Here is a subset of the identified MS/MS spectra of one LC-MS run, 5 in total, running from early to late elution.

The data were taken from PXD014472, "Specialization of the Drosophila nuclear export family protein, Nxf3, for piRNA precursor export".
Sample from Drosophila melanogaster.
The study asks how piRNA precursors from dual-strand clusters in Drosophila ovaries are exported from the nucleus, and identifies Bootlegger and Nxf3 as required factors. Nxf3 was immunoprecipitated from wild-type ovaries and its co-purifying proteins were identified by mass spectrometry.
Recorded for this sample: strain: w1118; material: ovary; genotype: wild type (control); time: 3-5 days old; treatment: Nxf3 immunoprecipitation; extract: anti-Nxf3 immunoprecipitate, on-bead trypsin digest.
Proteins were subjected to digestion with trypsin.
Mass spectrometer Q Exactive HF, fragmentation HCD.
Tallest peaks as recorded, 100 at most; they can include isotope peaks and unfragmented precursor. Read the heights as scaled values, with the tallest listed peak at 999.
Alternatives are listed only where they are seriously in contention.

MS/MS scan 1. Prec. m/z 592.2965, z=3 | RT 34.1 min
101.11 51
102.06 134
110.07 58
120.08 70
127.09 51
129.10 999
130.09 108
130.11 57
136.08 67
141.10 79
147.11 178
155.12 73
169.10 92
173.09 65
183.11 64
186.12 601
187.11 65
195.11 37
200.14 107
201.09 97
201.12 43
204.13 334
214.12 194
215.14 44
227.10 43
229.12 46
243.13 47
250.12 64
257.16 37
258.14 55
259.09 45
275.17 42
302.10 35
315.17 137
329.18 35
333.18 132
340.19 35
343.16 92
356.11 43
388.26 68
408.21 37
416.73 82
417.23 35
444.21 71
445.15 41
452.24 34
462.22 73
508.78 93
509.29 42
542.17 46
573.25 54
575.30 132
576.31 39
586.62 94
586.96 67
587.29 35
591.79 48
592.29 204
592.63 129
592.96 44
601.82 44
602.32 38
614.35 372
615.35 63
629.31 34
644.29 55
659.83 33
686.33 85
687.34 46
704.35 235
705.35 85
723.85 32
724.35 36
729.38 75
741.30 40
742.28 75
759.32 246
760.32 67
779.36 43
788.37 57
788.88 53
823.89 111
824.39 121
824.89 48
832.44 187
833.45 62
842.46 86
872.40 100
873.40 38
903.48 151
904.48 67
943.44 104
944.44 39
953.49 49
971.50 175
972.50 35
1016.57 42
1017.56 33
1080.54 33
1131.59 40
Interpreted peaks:
y1+: 147.11
y2+: 204.13
y3+: 333.18
y4+: 462.22
y5+: 575.30
y6+: 704.35
y7+: 832.44
y7++: 416.73
y8+: 903.48
y8++: 452.24
y9+: 1016.57
y9++: 508.78
y10+: 1131.59
y11++: 601.82
y13++: 723.85
y14++: 788.37
y15++: 823.89
b2+: 200.14
b3+: 329.18
b5+: 573.25
b6+: 644.29
b7+: 759.32
b8+: 872.40
b9+: 943.44
y1-H2O+: 129.10
y1-NH3+: 130.09
y2-H2O+: 186.12
y2-NH3+: 187.11
y3-H2O+: 315.17
y4-H2O+: 444.21
y6-H2O+: 686.33
y7-NH3++: 408.21
y14-H2O++: 779.36
b2-NH3+: 183.11
b7-H2O+: 741.30
b7-NH3+: 742.28
a1+: 101.11
p-NH3+++: 586.62
p+++: 592.29
int(AE-CO): 173.09
int(AE): 201.09
int(DL-CO): 201.12
int(EL-CO): 215.14
int(DL): 229.12
int(EL): 243.13
int(KE): 258.14
int(EE): 259.09
int(DAD): 302.10
int(AEED): 445.15
immonium E: 102.06
y1-H2O+ isotope: 130.11
y7++ isotope: 417.23
y9++ isotope: 509.29
y5+ isotope: 576.31
p-NH3+++ isotope: 586.96
p-NH3+++ 2nd isotope: 587.29
p+++ isotope: 592.63
p+++ 2nd isotope: 592.96
y11++ isotope: 602.32
y6+ isotope: 705.35
y13++ isotope: 724.35
b7+ isotope: 760.32
y14++ isotope: 788.88
y15++ isotope: 824.39
y15++ 2nd isotope: 824.89
y7+ isotope: 833.45
b8+ isotope: 873.40
y8+ isotope: 904.48
b9+ isotope: 944.44
Peptide candidates:
- KAEEDADLAKELEEGK | confident
Modifications: none
Molecular formula: C74H123N19O31
Precursor error: +2.5 ppm
Explained intensity: 76%
Stretches of unproven order: E4-D5

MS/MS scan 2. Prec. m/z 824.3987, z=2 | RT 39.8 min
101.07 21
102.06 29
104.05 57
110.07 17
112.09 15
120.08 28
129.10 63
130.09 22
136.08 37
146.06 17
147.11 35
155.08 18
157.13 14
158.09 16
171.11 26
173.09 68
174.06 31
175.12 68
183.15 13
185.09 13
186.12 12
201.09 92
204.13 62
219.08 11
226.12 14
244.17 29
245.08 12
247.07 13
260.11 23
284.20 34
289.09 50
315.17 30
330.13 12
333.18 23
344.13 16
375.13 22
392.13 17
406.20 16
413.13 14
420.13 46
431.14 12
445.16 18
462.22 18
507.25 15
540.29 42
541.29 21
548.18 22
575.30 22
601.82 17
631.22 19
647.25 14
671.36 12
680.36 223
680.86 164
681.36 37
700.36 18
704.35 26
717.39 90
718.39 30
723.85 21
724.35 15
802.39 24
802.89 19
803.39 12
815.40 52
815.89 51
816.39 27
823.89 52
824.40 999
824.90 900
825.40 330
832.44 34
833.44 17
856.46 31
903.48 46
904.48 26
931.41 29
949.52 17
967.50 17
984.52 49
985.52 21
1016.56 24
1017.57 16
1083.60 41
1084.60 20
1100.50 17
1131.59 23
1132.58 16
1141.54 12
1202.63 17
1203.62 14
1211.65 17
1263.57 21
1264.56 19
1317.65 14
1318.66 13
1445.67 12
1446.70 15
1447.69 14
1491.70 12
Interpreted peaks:
y1+: 175.12
y4+: 406.20
y5+: 507.25
y7+: 717.39
y12++: 680.36
b1+: 174.06
b2+: 289.09
b3+: 420.13
b4+: 548.18
b5+: 647.25
b7+: 931.41
b9+: 1141.54
y1-NH3+: 158.09
y7-NH3+: 700.36
y8-NH3+: 856.46
y9-NH3+: 984.52
y10-NH3+: 1083.60
y11-NH3+: 1211.65
y12-H2O++: 671.36
a1+: 146.06
a3+: 392.13
p-H2O++: 815.40
p++: 824.40
int(DM-CO): 219.08
int(DM): 247.07
int(MQ): 260.11
int(DMQ): 375.13
immonium Q: 101.07
immonium M: 104.05
immonium R-NH3: 112.09
y12++ isotope: 680.86
y12++ 2nd isotope: 681.36
y7+ isotope: 718.39
p-H2O++ isotope: 815.89
p-H2O++ 2nd isotope: 816.39
p++ isotope: 824.90
p++ 2nd isotope: 825.40
y9-NH3+ isotope: 985.52
y10-NH3+ isotope: 1084.60
Peptide candidates:
- [Acetyl]-MDMQVQRPITSGSR | confident
Modifications: acetylation on the N-terminus
Molecular formula: C66H114N22O23S2
Precursor error: -2.4 ppm
Explained intensity: 71%
Stretches of unproven order: Q6-R7, P8-I9, S11-S13
Probably mixed in: AEEDADLAKELEEGK/2 at m/z 823.89, with y1+ 147.11, b2+ 201.09, y2+ 204.13, b3+ 330.13, y3+ 333.18, b4+ 445.16, y4+ 462.22, y5+ 575.30, b6+ 631.22, y6+ 704.35, y7+ 832.44, y8+ 903.48, y9+ 1016.56, y10+ 1131.59, y11+ 1202.63, y12+ 1317.65, y13+ 1446.70

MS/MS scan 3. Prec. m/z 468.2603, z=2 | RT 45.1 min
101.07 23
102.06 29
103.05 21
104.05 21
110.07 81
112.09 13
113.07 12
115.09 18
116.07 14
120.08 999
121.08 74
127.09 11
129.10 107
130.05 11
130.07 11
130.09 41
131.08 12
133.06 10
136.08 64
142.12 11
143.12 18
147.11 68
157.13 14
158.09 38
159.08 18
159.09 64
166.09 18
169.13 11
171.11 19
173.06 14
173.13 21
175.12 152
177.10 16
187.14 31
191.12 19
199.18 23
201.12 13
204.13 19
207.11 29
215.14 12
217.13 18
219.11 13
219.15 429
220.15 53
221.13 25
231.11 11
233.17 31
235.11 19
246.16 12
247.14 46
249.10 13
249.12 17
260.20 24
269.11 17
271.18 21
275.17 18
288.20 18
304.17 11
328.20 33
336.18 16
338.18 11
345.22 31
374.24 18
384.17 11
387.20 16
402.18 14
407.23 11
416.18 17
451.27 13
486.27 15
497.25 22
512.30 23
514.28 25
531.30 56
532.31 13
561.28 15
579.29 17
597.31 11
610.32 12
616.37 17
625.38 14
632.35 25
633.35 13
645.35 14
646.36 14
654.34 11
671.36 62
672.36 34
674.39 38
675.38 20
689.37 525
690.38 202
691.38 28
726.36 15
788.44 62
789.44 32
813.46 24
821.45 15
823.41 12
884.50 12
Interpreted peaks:
y1+: 175.12
y2+: 288.20
y3+: 345.22
y4+: 531.30
y5+: 632.35
y6+: 689.37
y7+: 788.44
b2+: 247.14
b3+: 304.17
y1-NH3+: 158.09
y2-NH3+: 271.18
y3-NH3+: 328.20
y4-NH3+: 514.28
y6-H2O+: 671.36
y6-H2O++: 336.18
b4-H2O+: 387.20
a2+: 219.15
int(GT-CO): 131.08
int(GL-CO): 143.12
int(GT): 159.08
int(GL): 171.11
int(GTWG): 402.18
immonium R-NH3: 112.09
immonium F: 120.08
immonium W: 159.09
immonium F isotope: 121.08
a2+ isotope: 220.15
y4+ isotope: 532.31
y5+ isotope: 633.35
y6+ isotope: 690.38
y6+ 2nd isotope: 691.38
y7+ isotope: 789.44
Peptide candidates:
- FVGTWGLR | confident
Modifications: none
Molecular formula: C45H66N12O10
Precursor error: +3.8 ppm
Explained intensity: 69%
Stretches of unproven order: none

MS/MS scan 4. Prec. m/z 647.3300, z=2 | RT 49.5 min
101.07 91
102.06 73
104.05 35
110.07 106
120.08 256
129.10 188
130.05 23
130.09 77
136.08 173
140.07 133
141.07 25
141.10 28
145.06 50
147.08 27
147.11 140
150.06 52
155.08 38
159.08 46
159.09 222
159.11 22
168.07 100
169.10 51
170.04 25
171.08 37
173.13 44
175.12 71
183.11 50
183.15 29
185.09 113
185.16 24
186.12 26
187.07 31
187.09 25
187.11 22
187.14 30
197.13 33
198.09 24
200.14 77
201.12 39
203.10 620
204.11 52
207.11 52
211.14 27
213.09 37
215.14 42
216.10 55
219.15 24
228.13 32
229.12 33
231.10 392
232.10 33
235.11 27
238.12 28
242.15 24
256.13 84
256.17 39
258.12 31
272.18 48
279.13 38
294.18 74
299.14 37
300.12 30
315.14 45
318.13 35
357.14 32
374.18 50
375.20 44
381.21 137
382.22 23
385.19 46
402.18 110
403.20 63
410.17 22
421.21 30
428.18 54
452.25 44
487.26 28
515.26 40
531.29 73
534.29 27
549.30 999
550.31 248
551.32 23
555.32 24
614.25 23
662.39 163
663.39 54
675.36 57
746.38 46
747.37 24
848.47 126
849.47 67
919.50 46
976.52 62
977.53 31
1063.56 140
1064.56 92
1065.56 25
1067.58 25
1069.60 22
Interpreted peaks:
y1+: 147.11
y2+: 294.18
y3+: 381.21
y4+: 452.25
y5+: 549.30
y6+: 662.39
y7+: 848.47
y8+: 919.50
y9+: 976.52
y10+: 1063.56
b2+: 231.10
b3+: 318.13
y1-H2O+: 129.10
y1-NH3+: 130.09
y5-H2O+: 531.29
b2-H2O+: 213.09
b3-H2O+: 300.12
b4-H2O+: 357.14
b5-H2O+: 428.18
a2+: 203.10
int(AS-H2O): 141.07
int(PA-CO): 141.10
int(SG): 145.06
int(AS): 159.08
int(PA): 169.10
int(IP-CO): 183.15
int(SGA-H2O): 198.09
int(SF-CO): 207.11
int(IP): 211.14
int(SGA): 216.10
int(SF): 235.11
int(PAS-H2O): 238.12
int(PAS): 256.13
int(AW): 258.12
int(GAW): 315.14
int(SGAW): 402.18
int(PASF): 403.20
immonium E: 102.06
immonium F: 120.08
immonium W: 159.09
a2+ isotope: 204.11
b2+ isotope: 232.10
y3+ isotope: 382.22
y5+ isotope: 550.31
y5+ 2nd isotope: 551.32
y6+ isotope: 663.39
y7+ isotope: 849.47
y9+ isotope: 977.53
y10+ isotope: 1064.56
y10+ 2nd isotope: 1065.56
Peptide candidates:
- TESGAWIPASFK | confident
Modifications: none
Molecular formula: C60H88N14O18
Precursor error: +4.1 ppm
Explained intensity: 71%
Stretches of unproven order: T1-E2

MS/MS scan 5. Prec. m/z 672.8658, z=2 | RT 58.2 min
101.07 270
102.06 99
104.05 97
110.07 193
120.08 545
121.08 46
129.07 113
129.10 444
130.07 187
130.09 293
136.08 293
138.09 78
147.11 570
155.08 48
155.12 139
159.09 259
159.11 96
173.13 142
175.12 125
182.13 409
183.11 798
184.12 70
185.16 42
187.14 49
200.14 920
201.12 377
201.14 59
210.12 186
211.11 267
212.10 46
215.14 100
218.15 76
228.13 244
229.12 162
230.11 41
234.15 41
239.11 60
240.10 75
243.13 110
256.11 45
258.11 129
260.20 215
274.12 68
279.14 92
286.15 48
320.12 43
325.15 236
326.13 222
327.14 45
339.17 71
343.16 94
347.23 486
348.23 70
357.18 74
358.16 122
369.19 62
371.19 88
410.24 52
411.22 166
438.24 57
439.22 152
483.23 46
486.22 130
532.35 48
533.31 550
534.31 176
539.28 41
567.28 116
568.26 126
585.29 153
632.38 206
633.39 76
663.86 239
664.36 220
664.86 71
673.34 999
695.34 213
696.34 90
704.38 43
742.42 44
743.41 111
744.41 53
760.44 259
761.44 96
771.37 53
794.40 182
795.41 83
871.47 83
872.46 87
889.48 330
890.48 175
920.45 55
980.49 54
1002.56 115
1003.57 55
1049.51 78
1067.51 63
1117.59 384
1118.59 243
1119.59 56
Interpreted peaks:
y1+: 147.11
y2+: 260.20
y3+: 347.23
y4+: 533.31
y5+: 632.38
y6+: 760.44
y7+: 889.48
y8+: 1002.56
y9+: 1117.59
b2+: 228.13
b3+: 343.16
b5+: 585.29
y1-H2O+: 129.10
y1-NH3+: 130.09
y6-H2O+: 742.42
y6-NH3+: 743.41
y7-H2O+: 871.47
b2-H2O+: 210.12
b2-NH3+: 211.11
b3-H2O+: 325.15
b3-NH3+: 326.13
b4-H2O+: 438.24
b4-NH3+: 439.22
b5-H2O+: 567.28
b5-NH3+: 568.26
b6-H2O+: 695.34
b7-H2O+: 794.40
b8-H2O+: 980.49
b9-H2O+: 1067.51
a1+: 101.07
a2+: 200.14
p-H2O++: 663.86
int(SI-CO): 173.13
int(SI-H2O): 183.11
int(SI): 201.12
int(LE-CO): 215.14
int(DL): 229.12
int(EQ-CO): 230.11
int(EQ-H2O): 240.10
int(LE): 243.13
int(WS-H2O): 256.11
int(EQ): 258.11
int(WS): 274.12
int(VW): 286.15
int(EQV-H2O): 339.17
int(EQV): 357.18
int(DLE): 358.16
int(LEQ): 371.19
int(DLEQ): 486.22
immonium E: 102.06
immonium W: 159.09
int(SI-H2O) isotope: 184.12
a2+ isotope: 201.14
b3-NH3+ isotope: 327.14
y3+ isotope: 348.23
y4+ isotope: 534.31
y5+ isotope: 633.39
p-H2O++ isotope: 664.36
p-H2O++ 2nd isotope: 664.86
b6-H2O+ isotope: 696.34
y6-NH3+ isotope: 744.41
y6+ isotope: 761.44
b7-H2O+ isotope: 795.41
y7-H2O+ isotope: 872.46
y7+ isotope: 890.48
y8+ isotope: 1003.57
y9+ isotope: 1118.59
y9+ 2nd isotope: 1119.59
Peptide candidates:
- QVDLEQVWSIK | confident
Modifications: none
Molecular formula: C61H97N15O19
Precursor error: +6.3 ppm
Explained intensity: 74%
Stretches of unproven order: Q1-V2